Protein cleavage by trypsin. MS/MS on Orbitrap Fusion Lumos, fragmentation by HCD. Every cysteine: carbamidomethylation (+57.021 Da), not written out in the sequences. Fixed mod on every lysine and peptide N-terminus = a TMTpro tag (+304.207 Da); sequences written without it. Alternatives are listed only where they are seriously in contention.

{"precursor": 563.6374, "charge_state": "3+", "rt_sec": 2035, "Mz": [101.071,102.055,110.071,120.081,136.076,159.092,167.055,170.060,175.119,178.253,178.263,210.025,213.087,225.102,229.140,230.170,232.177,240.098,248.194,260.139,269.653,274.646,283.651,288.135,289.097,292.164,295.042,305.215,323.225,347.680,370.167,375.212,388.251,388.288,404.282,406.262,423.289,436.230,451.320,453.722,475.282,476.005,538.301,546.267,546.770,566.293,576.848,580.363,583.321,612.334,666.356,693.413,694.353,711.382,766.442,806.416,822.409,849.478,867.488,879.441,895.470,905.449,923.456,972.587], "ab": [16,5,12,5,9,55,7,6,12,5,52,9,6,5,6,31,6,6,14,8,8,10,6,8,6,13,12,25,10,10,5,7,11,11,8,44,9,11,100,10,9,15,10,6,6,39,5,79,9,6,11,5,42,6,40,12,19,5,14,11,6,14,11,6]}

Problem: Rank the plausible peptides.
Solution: TCQQTWEK (99%)

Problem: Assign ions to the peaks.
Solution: 451.320 y1+, 580.363 y2+, 766.442 y3+, 867.488 y4+, 406.262 b1+, 566.293 b2+, 694.353 b3+, 822.409 b4+, 923.456 b5+, 375.212 y3-NH3++, 849.478 y4-H2O+, 905.449 b5-H2O+, 538.301 a2+, 666.356 a3+, 260.139 int TW-CO, 288.135 int TW, 289.097 int CQ, 101.071 Q immonium, 102.055 E immonium, 159.092 W immonium, 305.215 tag ion

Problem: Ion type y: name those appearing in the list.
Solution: y1, y2, y3 and y4.

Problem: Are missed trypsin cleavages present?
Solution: None were missed.